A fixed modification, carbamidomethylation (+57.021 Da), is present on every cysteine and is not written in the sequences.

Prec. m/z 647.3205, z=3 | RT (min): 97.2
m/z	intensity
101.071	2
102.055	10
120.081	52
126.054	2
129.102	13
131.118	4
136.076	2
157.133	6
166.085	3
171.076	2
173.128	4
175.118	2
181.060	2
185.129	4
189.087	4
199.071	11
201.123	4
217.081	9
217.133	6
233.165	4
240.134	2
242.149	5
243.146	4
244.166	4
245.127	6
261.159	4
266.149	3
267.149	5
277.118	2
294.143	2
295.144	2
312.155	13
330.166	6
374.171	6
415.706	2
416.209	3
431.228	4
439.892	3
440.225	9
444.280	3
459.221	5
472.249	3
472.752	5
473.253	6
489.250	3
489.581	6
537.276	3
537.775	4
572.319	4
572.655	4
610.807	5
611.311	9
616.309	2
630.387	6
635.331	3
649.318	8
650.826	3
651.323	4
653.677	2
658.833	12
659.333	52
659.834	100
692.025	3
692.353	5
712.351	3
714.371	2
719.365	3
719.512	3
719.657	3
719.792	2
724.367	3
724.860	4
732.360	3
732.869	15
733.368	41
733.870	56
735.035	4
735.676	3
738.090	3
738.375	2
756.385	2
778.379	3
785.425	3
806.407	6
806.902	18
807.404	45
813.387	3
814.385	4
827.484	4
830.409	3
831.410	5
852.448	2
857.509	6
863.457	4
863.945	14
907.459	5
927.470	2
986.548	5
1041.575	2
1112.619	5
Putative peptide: ESLFFPFELPSEERGR, probability 0.99
Modified residues: none | Elemental formula: C89H130N22O27 | Precursor error: -4.1 ppm | Precursor neutral mass: 1938.940 Da | Order not shown by the fragments: E1-S2, P6-E8, S11-G15
Fragment ions: 175.118 is y1 | 733.368 is y6 | 830.409 is y7 | 415.706 is y7 2+ | 472.249 is y8 2+ | 658.833 is y11 2+ | 732.360 is y12 2+ | 217.081 is b2 | 330.166 is b3 | 813.387 is y7-NH3 | 199.071 is b2-H2O | 312.155 is b3-H2O | 459.221 is b4-H2O | 102.055 is a1 | 189.087 is a2 | 374.171 is internal PFE | 120.081 is imm F

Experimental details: Sample conditions: material: tempeh; extract: SDS lysate, S-Trap tryptic peptides. Proteolysis: trypsin. Instrument = Orbitrap Exploris 480; fragmentation = HCD.